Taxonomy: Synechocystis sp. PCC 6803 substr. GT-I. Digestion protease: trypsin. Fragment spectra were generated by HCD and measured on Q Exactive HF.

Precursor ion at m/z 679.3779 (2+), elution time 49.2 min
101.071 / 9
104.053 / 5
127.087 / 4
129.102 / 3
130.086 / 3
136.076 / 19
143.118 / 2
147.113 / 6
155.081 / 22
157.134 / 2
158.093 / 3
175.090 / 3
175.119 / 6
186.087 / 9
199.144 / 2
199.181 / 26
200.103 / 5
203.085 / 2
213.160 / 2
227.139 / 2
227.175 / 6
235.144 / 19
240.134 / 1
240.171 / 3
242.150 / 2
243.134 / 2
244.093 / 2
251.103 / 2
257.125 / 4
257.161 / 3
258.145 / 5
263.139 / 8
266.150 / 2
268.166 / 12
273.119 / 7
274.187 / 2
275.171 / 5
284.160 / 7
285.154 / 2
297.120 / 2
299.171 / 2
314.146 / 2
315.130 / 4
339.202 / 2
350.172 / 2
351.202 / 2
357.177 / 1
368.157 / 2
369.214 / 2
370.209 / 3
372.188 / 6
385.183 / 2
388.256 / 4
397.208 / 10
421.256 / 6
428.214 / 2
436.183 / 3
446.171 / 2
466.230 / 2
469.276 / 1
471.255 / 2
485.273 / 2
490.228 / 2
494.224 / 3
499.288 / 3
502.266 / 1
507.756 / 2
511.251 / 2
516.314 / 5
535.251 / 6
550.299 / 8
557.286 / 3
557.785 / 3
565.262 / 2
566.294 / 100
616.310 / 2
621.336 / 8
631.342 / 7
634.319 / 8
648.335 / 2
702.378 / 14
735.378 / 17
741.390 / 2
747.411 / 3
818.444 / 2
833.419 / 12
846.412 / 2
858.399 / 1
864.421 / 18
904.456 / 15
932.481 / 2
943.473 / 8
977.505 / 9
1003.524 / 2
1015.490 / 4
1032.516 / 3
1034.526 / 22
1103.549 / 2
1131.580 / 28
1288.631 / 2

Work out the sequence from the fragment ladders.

The uncharged mass of the precursor at m/z 679.3779 (2+) is 1356.741 Da.

y-ion ladder, read starting at the C-terminus, from H2O plus a proton (19.018):
y1 175.119: +156.101 = R
y2 274.187: +99.068 = V
y3 421.256: +147.069 = F
y4 550.299: +129.043 = E
y5 621.336: +71.037 = A
y6 735.378: +114.042 = N
y7 864.421: +129.043 = E
y8 977.505: +113.084 = L/I
y9 1034.526: +57.021 = G
y10 1131.580: +97.054 = P
Going from the last y ion to the whole peptide (MH+): 226.17 = maybe L/I + L/I

Putting the steps together: <226.17>PGLENAEFVR. This is not a full sequence. L stands for leucine or isoleucine, which have the same mass.

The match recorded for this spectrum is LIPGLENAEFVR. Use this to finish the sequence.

Gap 226.17 -> LI (226.168)
Peptide mass: 1356.740 Da (calculated).

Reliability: 0.99
Identified fragments: y10++ (566.294), y10 (1131.580), a2 (199.181), PG internal (155.081), y9 (1034.526), y7 (864.421), y6 (735.378), IPG internal (268.166), PGLE internal (397.208), NA internal (186.087), y8 (977.505), y5 (621.336), y4 (550.299), y1 (175.119), b2 (227.175), y3 (421.256), PG-CO internal (127.087), ENA internal (315.130), y2-NH3 (257.161), y10-NH3++ (557.785), y10-H2O++ (557.286), y1-NH3 (158.093), EN internal (244.093), LENA internal (428.214), y2 (274.187), y7-H2O (846.412), LE internal (243.134), ENA-H2O internal (297.120), PGLEN internal (511.251), LEN internal (357.177)
Probably co-isolated: VYSGQVIANAQAMADQLQK, charge 3, m/z 679.01; its peaks: y1 (147.113), b2 (263.139), y2 (275.171), b3 (350.172), y3 (388.256), y4 (516.314), b5 (535.251), y5 (631.342), b6 (634.319), y6 (702.378), b8 (818.444), y7 (833.419), y8 (904.456), b9 (932.481), b10 (1003.524), y9 (1032.516), y10 (1103.549), y12 (1288.631)